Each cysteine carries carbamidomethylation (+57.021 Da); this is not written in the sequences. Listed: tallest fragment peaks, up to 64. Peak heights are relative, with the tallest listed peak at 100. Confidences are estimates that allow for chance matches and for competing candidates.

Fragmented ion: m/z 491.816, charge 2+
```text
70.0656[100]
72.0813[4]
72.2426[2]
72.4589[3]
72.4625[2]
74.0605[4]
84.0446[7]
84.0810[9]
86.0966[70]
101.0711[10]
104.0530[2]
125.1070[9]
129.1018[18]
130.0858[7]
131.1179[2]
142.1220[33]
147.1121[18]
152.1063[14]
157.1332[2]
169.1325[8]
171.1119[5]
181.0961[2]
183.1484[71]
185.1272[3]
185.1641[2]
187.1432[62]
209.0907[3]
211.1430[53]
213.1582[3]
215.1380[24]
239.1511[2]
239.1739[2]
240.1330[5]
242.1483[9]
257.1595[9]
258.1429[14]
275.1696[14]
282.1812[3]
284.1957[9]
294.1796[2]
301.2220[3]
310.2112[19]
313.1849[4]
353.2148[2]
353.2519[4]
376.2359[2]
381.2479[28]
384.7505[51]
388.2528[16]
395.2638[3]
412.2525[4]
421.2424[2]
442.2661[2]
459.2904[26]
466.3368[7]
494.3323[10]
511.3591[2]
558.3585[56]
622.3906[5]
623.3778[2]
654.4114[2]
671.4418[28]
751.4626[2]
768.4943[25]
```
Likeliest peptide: LTPLVALQK
Posterior probability: 99%
PTMs: none; Chemical formula: C46H83N11O12; Matched intensity: 88%; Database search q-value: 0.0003; Protein match: Uncharacterized protein (NITMOv2_0848, A0A0K2G8J3); Location: 5-13; Organism: Nitrospira moscoviensis; Precursor neutral mass: 981.617 Da
Identified fragments:
y1 147.11
y2 275.17
y3 388.25
y4 459.29
y5 558.36
y6 671.44
y7 768.49
y7++ 384.75
b2 215.14
y1-H2O 129.10
y1-NH3 130.09
y2-H2O 257.16
y2-NH3 258.14
y4-NH3 442.27
y6-NH3 654.41
y7-NH3 751.46
y7-NH3++ 376.24
b3-H2O 294.18
a2 187.14
a3 284.20
int(AL-CO) 157.13
int(VA) 171.11
int(PL-CO) 183.15
int(AL) 185.13
int(LV-CO) 185.16
int(PL) 211.14
int(LV) 213.16
int(LQ) 242.15
int(PLV) 310.21
int(ALQ) 313.18
int(PLVA) 381.25
int(VALQ) 412.25
int(PLVAL) 494.33
int(PLVALQ) 622.39
immonium P 70.07
immonium V 72.08
immonium T 74.06
immonium Q-NH3 84.04
immonium K-NH3 84.08
immonium L/I 86.10
immonium Q 101.07

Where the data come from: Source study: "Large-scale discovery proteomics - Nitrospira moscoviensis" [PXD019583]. Sample species: Nitrospira moscoviensis. The enzyme used for digestion was trypsin. Note that the instrument was Q Exactive.